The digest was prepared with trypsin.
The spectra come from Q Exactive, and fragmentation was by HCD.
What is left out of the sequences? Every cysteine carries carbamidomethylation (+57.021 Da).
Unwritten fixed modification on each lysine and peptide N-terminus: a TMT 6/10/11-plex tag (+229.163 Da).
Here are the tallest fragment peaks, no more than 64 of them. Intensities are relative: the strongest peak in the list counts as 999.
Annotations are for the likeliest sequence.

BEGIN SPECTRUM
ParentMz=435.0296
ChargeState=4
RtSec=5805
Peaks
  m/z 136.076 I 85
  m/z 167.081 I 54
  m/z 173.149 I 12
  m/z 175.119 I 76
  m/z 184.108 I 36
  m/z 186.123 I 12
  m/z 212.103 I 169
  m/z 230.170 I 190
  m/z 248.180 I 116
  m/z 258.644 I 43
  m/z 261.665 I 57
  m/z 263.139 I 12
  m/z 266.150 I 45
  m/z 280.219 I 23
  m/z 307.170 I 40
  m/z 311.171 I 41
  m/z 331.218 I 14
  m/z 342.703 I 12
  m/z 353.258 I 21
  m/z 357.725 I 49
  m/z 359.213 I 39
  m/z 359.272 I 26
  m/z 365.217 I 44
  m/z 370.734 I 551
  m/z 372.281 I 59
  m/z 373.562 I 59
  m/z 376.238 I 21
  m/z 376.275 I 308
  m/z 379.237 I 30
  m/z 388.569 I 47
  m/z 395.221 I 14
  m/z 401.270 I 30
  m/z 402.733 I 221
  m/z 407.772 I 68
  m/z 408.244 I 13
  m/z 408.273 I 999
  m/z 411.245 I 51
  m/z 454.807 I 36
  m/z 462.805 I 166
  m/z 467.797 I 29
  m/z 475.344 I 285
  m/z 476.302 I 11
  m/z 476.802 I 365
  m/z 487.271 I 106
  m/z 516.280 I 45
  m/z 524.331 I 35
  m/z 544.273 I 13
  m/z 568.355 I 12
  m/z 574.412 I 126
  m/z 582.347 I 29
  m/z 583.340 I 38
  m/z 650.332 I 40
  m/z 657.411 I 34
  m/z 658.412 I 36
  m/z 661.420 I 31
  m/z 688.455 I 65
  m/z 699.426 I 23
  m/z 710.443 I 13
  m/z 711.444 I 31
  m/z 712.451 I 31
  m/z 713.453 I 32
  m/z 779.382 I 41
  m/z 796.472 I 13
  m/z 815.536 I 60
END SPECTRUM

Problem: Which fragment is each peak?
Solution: 376.28: y1 +K; 475.34: y2 +V; 574.41: y3 +V; 688.46: y4 +N; 815.54: b3 +KLD; 408.27: b3²⁺; 476.80: b4²⁺ +H; 582.35: b6²⁺ +PN; 388.57: b6³⁺; 467.80: b4-H2O²⁺; 184.11: internal PN-CO; 212.10: internal PN; 311.17: internal PNV; 230.17: intact tag

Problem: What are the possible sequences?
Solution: KLDHPNVVK - very strong, 99%
Probable second peptide in the scan: EQYELVHR (3+), giving 175.12: y1; 411.25: y3; 487.27: b2; 524.33: y4; 650.33: b3; 779.38: b4